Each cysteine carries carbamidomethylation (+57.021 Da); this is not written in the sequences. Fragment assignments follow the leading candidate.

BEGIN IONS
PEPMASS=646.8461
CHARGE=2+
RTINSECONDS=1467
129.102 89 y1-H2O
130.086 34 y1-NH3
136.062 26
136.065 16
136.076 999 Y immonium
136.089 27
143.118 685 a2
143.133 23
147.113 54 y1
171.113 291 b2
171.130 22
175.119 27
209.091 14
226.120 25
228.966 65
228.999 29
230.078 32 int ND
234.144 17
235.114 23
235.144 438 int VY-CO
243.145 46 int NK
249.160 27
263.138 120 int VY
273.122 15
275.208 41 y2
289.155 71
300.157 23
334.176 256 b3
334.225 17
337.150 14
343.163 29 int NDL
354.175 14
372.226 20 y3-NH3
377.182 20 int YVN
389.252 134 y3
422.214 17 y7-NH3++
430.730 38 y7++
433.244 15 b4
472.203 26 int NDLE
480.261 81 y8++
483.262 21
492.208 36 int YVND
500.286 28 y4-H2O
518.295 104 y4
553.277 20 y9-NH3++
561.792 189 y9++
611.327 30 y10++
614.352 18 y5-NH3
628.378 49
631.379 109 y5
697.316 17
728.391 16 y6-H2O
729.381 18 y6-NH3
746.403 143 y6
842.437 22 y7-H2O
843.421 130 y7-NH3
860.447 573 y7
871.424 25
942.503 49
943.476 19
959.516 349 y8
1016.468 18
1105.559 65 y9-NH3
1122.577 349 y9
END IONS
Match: AVYVNDLENKK (prob. 99%)
Modified residues: none
Elemental formula: C57H93N15O19
Explained intensity: 89%
Bond coverage: 10 of 10
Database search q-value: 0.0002
Stretches of unproven order: none

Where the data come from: The sample: organism: Metallosphaera javensis; material: whole cells; treatment: none (host monoculture). Peptides were generated by digestion with trypsin. Acquisition: HCD on Orbitrap Exploris 480.